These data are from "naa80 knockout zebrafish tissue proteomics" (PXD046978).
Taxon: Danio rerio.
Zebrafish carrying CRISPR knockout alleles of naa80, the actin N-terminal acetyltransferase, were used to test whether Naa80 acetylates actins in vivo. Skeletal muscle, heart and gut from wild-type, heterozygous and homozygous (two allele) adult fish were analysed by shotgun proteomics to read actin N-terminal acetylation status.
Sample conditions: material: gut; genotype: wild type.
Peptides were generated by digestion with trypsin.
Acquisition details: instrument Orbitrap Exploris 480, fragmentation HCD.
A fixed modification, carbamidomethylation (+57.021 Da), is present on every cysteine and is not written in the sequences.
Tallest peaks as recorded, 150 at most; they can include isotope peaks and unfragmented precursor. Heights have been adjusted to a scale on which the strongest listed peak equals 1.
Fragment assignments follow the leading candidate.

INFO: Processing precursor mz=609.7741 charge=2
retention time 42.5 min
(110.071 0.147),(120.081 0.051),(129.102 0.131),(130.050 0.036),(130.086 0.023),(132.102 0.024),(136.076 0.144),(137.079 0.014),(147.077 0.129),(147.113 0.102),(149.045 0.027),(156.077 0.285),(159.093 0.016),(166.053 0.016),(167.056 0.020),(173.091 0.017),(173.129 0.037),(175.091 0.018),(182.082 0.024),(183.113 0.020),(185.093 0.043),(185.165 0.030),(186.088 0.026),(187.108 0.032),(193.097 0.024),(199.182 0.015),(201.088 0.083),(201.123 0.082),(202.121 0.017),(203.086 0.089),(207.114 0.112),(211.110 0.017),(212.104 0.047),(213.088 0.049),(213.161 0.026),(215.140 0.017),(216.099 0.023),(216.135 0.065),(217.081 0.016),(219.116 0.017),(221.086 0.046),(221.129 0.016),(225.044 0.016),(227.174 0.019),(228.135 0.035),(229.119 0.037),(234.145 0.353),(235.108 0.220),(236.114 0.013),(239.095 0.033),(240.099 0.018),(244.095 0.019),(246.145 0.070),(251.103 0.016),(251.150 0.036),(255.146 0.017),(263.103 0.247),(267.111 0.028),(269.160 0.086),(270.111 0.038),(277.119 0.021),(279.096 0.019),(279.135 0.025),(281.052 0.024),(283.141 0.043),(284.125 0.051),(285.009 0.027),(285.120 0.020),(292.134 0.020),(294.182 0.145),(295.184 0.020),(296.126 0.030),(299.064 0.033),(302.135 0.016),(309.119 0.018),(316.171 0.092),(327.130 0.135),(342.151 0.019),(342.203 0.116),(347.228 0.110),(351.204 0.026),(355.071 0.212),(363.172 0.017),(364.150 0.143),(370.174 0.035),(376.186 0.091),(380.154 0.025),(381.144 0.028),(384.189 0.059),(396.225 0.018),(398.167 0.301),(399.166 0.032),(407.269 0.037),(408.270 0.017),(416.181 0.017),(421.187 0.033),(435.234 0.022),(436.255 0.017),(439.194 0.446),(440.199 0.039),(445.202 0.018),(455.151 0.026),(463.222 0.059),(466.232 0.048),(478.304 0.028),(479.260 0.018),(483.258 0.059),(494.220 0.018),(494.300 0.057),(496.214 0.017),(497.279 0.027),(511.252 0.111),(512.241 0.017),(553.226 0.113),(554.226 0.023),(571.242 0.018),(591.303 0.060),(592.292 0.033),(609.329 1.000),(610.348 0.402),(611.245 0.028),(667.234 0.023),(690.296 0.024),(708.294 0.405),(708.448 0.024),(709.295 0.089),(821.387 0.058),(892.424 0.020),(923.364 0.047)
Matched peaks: imm. H = 110.071, y1 = 156.077, a2 = 185.093, b2 = 213.088, y2-H2O = 267.111, internal PGD = 270.111, internal PNA = 283.141, internal PGE = 284.125, y2 = 285.120, b3-H2O = 309.119, b3 = 327.130, a4 = 370.174, b4-H2O = 380.154, b4-NH3 = 381.144, internal PNAL = 396.225, b4 = 398.167, b4 M+1 = 399.166, y4-H2O = 421.187, y4 = 439.194, y4 M+1 = 440.199, a5 = 483.258, b5-NH3 = 494.220, b5 = 511.252, internal PGDPGE = 553.226, internal PGDPGE M+1 = 554.226, y7 = 708.294, y7 M+1 = 709.295, y8 = 821.387, y9 = 892.424
Suggested sequence: DPNALPGDPGEH
How sure: 0.99
Elemental formula: C51H75N15O20
Error: +1.9 ppm
Explained intensity: 30%
Cleavages seen: 7 of 11
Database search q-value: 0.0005
Termini: one end was not made by the enzyme
Order not fixed by the main ion series: D1-P2, P6-D8, P9-G10